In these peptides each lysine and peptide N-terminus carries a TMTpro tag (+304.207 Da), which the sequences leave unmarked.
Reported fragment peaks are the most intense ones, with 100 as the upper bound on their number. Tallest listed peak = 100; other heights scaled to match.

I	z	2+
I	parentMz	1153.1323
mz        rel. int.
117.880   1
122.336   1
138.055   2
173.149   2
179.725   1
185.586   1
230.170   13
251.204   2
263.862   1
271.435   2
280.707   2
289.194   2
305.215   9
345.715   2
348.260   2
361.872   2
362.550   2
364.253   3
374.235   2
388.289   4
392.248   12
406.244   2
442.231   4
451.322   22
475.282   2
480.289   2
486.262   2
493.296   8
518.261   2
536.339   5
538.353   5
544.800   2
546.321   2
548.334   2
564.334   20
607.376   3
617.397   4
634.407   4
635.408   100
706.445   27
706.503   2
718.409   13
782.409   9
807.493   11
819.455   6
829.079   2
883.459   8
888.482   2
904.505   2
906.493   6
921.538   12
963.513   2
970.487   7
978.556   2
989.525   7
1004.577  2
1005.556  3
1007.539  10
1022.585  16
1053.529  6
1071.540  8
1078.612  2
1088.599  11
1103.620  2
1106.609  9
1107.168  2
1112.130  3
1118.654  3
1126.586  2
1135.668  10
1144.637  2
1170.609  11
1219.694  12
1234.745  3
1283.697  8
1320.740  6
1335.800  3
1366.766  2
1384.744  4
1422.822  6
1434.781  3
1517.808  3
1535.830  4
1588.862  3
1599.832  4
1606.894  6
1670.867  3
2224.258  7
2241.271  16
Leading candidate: STAAM[+15.9949]TSTVLTNTAPSK
Certainty: secure
Modified residues: oxidation on M5; Chemical formula: C85[13C]14H171N21[15N]4O34S; Calculated monoisotopic mass: 2304.2492 Da; Intensity explained: 74%; Backbone bonds with an ion: 15 of 16; Organism: Mus musculus; Residues whose order the peaks leave open: A4-M5
Assignments:
m/z 305.215: whole tag
m/z 364.253: a1
m/z 392.248: b1
m/z 451.322: y1
m/z 475.282: b2-H2O
m/z 493.296: b2
m/z 536.339: a3
m/z 538.353: y2
m/z 546.321: b3-H2O
m/z 564.334: b3
m/z 617.397: y3-H2O
m/z 635.408: y3
m/z 706.445: y4
m/z 718.409: b5-CH4SO
m/z 782.409: b5
m/z 807.493: y5
m/z 819.455: b6-CH4SO
m/z 883.459: b6
m/z 904.505: y6-NH3
m/z 906.493: b7-CH4SO
m/z 921.538: y6
m/z 970.487: b7
m/z 1004.577: y7-H2O
m/z 1005.556: y7-NH3
m/z 1007.539: b8-CH4SO
m/z 1022.585: y7
m/z 1053.529: b8-H2O
m/z 1071.540: b8
m/z 1106.609: b9-CH4SO
m/z 1135.668: y8
m/z 1170.609: b9
m/z 1219.694: b10-CH4SO
m/z 1234.745: y9
m/z 1283.697: b10
m/z 1320.740: b11-CH4SO
m/z 1384.744: b11
m/z 1422.822: y11
m/z 1434.781: b12-CH4SO
m/z 1535.830: b13-CH4SO
m/z 1599.832: b13
m/z 1670.867: b14

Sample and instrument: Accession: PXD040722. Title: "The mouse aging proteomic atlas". The biological source of the sample is Mus musculus. Recorded for this sample: strain: C57BL/6J; genotype: wild type; mixed in run: ages 6, 15, 24 and 30 months. The protein sample was treated with trypsin for digestion. The measurements were made on Orbitrap Fusion Lumos.